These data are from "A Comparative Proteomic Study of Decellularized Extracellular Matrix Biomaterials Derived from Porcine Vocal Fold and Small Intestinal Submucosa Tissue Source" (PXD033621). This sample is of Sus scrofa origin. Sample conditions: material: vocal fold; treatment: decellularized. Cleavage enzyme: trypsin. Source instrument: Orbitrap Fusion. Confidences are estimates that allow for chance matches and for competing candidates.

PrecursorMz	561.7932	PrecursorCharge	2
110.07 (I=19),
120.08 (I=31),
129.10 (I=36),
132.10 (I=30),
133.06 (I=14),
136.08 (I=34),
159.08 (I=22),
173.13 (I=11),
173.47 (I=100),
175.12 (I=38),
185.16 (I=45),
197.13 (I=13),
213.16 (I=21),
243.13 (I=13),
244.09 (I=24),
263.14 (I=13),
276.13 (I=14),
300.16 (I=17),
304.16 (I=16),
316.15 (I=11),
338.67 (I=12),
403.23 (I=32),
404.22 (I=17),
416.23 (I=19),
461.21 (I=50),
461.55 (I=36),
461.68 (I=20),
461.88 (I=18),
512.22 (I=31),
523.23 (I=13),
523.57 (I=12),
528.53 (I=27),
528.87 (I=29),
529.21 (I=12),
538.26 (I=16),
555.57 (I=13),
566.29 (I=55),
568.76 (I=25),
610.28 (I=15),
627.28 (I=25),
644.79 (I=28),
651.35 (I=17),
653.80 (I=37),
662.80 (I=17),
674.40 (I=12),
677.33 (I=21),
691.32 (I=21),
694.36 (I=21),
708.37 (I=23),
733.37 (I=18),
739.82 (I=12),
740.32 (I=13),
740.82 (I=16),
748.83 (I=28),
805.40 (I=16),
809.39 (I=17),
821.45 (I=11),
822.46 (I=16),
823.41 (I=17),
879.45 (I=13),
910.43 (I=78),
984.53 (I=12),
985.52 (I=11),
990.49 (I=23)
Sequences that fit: {"VLSN[Deamidated]GIEFSR": "secure"}
Theoretical neutral mass: 1121.5717 Da
Precursor mass error: +0.1 ppm
Intensity explained: 22%
Cleavages seen: 6 of 9
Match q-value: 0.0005
Observed mass: 1121.572 Da
Labelled peaks: 120.08 is immonium F | 175.12 is y1 | 185.16 is a2 | 213.16 is b2 | 300.16 is internal GIE | 316.15 is internal LSN[Deamidated] | 538.26 is y4 | 651.35 is y5 | 708.37 is y6 | 805.40 is y7-H2O | 823.41 is y7 | 910.43 is y8